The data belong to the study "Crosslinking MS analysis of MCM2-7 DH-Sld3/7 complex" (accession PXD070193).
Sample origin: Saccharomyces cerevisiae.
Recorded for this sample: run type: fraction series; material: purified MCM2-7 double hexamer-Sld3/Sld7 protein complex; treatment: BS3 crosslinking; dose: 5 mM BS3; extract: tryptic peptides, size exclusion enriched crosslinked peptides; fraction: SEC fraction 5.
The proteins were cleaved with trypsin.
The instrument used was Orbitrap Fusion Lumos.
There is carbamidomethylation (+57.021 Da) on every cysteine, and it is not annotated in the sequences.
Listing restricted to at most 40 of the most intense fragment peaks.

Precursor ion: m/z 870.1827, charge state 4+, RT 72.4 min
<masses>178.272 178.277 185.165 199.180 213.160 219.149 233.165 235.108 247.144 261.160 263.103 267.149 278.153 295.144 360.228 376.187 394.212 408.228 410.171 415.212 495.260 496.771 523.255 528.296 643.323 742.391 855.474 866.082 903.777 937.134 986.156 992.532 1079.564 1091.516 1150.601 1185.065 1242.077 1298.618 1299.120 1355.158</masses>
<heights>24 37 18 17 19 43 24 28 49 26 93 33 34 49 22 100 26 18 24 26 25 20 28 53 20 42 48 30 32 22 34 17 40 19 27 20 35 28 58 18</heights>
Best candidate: FDLFFVILDDCNEKIDTELASHIVDLHMK
Assignment confidence: secure, 99%
Also possible: n/a
Modified residues: only the fixed ones
Elemental formula: C157H241N37O48S2
Theoretical neutral mass: 3476.6996 Da
Error: +0.6 ppm
Intensity explained: 85%
Backbone bonds with an ion: 15 of 28
Order not fixed by the main ion series: F1-D2, F5-V6, D9-L19, M28-K29
What each peak is: 185.165 int VI-28, 213.160 int VI, 219.149 int FV-28, 233.165 int LF-28, 235.108 a2, 247.144 int FV, 261.160 int LF, 263.103 b2, 267.149 int FF-28, 278.153 y2, 295.144 int FF, 360.228 int FVI, 376.187 b3, 394.212 int FFV, 408.228 int LFF, 415.212 y3, 495.260 a4, 496.771 y8^2+, 523.255 b4, 528.296 y4, 643.323 y5, 742.391 y6, 855.474 y7, 866.082 y22^3+, 903.777 y23^3+, 992.532 y8, 1079.564 y9, 1150.601 y10, 1242.077 y21^2+, 1298.618 y22^2+, 1299.120 y22^2+ 13C, 1355.158 y23^2+